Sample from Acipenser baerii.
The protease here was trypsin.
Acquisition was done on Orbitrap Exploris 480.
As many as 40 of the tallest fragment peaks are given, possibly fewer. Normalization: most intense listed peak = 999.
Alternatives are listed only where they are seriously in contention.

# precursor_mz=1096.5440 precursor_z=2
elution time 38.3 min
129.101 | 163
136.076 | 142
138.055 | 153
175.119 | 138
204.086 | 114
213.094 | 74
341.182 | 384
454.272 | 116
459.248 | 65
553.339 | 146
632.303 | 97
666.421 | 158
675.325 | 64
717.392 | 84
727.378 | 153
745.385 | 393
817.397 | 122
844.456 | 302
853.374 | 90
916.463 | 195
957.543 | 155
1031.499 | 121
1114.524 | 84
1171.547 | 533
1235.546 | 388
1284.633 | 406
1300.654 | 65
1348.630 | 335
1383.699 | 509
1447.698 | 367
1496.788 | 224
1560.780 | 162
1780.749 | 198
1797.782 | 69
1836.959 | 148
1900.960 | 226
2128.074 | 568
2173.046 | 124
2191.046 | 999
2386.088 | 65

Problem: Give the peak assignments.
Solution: 136.076 is imm(Y); 175.119 is y1; 341.182 is internal-PDK; 459.248 is y3; 632.303 is b6; 666.421 is internal-PDKIVI; 675.325 is y5; 717.392 is a7; 727.378 is b7-H2O; 745.385 is b7; 817.397 is y7; 844.456 is b8; 916.463 is y8; 957.543 is b9; 1031.499 is y9; 1114.524 is y10-CH4SO; 1171.547 is y11-CH4SO; 1235.546 is y11; 1284.633 is y12-CH4SO; 1348.630 is y12; 1383.699 is y13-CH4SO; 1447.698 is y13; 1496.788 is y14-CH4SO; 1560.780 is y14; 1836.959 is y17-CH4SO; 1900.960 is y17

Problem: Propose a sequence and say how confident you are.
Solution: AGYPDKIVIGM[Oxidation]DVAASEFHR 99%

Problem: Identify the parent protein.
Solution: phosphopyruvate hydratase (A4ZDY5), residues 234 to 253 (not unique: other genes encoding it, 1).

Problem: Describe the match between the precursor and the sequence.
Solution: The deviation from the calculated m/z of 1096.5439 is +0.1 ppm.